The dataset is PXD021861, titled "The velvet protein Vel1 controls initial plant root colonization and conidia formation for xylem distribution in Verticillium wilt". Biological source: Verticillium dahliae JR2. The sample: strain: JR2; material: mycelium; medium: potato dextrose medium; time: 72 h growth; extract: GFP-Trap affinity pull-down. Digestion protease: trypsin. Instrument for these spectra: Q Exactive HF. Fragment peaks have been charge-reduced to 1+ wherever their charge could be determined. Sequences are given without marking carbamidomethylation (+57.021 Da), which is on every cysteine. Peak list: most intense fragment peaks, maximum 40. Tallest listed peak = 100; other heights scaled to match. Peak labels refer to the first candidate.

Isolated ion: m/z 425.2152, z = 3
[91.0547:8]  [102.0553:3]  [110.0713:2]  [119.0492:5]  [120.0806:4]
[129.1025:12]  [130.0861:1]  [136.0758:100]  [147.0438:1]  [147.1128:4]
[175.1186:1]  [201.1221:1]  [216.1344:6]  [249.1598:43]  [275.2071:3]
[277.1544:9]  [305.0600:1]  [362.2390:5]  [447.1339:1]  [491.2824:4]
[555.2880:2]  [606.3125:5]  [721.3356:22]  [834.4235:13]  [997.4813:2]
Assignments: 102.0553 Imm-E, 129.1025 y1-H2O, 130.0861 y1-NH3, 136.0758 Imm-Y, 147.1128 y1, 216.1344 int(SK), 249.1598 a2, 275.2071 y2, 277.1544 b2, 362.2390 y3, 447.1339 int(DDES), 491.2824 y4, 606.3125 y5, 721.3356 y6, 834.4235 y7, 997.4813 y8
Best candidate: YLYLDDESKK, 99%
Calculated mass: 1272.6238 Da; Precursor mass error: -0.0 ppm; Matched intensity: 89%; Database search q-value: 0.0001; Neutral mass: 1272.624 Da